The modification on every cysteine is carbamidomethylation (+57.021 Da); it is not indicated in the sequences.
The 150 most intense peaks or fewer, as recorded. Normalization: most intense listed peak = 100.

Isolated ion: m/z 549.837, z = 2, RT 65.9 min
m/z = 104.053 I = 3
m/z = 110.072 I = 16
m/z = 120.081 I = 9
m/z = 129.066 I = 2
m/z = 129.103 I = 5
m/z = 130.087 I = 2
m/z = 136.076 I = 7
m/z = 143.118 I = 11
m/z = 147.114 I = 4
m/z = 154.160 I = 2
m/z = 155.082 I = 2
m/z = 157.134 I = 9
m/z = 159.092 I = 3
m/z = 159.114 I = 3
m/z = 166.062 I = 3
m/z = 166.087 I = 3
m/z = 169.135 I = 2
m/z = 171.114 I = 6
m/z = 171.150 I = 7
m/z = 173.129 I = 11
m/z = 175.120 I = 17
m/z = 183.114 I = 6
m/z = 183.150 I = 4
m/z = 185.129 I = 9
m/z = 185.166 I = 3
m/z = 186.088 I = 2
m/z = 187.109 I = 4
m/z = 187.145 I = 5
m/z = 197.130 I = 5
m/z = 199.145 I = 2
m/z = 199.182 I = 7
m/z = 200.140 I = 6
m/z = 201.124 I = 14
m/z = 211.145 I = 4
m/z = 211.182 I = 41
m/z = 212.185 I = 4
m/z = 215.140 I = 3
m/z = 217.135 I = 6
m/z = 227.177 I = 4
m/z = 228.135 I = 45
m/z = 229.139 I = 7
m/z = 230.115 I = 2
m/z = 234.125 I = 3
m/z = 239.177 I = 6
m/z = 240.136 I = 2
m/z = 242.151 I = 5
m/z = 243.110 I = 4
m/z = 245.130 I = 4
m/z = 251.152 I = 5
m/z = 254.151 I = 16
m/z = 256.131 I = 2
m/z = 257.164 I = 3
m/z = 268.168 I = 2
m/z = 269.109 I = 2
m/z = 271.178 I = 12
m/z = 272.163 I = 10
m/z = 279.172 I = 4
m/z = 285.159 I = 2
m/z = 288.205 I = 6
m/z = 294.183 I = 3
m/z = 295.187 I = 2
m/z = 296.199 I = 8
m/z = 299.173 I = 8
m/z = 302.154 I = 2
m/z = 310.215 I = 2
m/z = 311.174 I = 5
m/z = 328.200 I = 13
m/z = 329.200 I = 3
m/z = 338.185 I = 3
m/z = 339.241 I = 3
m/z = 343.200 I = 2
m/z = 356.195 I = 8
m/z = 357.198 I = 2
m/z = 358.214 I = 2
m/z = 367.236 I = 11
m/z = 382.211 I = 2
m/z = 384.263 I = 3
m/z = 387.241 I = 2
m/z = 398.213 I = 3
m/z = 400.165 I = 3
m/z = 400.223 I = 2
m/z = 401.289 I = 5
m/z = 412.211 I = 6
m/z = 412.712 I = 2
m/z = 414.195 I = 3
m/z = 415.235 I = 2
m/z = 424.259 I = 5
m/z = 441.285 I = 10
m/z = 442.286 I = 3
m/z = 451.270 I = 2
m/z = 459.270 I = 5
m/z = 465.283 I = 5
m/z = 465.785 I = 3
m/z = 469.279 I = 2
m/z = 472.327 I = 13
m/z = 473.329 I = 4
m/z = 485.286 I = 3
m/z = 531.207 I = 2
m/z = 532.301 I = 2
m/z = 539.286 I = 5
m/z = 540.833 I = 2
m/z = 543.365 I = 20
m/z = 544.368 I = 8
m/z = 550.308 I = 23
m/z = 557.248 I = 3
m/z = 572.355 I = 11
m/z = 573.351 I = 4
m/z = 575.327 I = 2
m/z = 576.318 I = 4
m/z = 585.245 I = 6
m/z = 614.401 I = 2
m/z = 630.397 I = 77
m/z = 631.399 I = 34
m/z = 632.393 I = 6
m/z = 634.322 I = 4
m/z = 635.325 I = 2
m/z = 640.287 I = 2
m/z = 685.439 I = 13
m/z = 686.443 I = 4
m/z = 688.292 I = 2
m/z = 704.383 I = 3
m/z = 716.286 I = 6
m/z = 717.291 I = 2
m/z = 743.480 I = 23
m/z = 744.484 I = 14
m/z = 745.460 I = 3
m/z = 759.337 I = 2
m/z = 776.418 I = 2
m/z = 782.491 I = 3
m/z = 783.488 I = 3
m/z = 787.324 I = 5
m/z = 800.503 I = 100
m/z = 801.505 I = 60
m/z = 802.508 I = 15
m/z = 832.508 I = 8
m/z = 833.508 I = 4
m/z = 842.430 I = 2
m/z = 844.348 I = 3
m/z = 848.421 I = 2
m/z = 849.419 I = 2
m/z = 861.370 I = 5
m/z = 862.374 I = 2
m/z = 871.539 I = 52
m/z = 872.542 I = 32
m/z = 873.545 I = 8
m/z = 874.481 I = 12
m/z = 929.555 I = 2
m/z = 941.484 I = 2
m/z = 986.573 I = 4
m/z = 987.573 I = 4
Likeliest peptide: GGLAGLSAALLR
ID confidence: 0.99
Modified residues: none | Elemental formula: C48H87N15O14 | Calculated monoisotopic mass: 1097.6557 Da | Matched intensity: 62% | Bonds covered: 9 of 11 | Source protein: Succinate-semialdehyde dehydrogenase (ALDH5A1, A0A6J2DVH5) | Organism: Zalophus californianus | Observed mass: 1097.659 Da | Cleavage: one end was not made by the enzyme | Order taken from the database: G1-L3
Fragment annotation:
ion	m/z
y1+	175.120
y2+	288.205
y3+	401.289
y4+	472.327
y5+	543.365
y6+	630.397
y7+	743.480
y8+	800.503
y9+	871.539
b3+	228.135
b4+	299.173
b5+	356.195
b6+	469.279
y2-NH3+	271.178
y3-NH3+	384.263
y8-H2O+	782.491
b5-H2O+	338.185
b6-H2O+	451.270
a3+	200.140
a5+	328.200
a6+	441.285
p-H2O++	540.833
AG internal	129.066
GL-CO internal	143.118
LA-CO internal	157.134
GL internal	171.114
LS-CO internal	173.129
LS-H2O internal	183.114
LA internal	185.129
LL-CO internal	199.182
LS internal	201.124
LL internal	227.177
SAA internal	230.115
GLA internal	242.151
LSA-H2O internal	254.151
LSA internal	272.163
LSAA internal	343.200
b3+ isotope	229.139
a5+ isotope	329.200
b5+ isotope	357.198
a6+ isotope	442.286
y4+ isotope	473.329
y5+ isotope	544.368
y6+ isotope	631.399
y7+ isotope	744.484
y8-H2O+ isotope	783.488
y8+ isotope	801.505
y8+ 2nd isotope	802.508
y9+ isotope	872.542
y9+ 2nd isotope	873.545

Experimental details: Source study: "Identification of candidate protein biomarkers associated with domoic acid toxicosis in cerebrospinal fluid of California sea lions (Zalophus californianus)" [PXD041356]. The sample was taken from Zalophus californianus. Conditions of this sample: material: cerebrospinal fluid; setting: stranded animals in rehabilitation, collected post-mortem. Protease used: trypsin. Spectrometer: Orbitrap Fusion Lumos.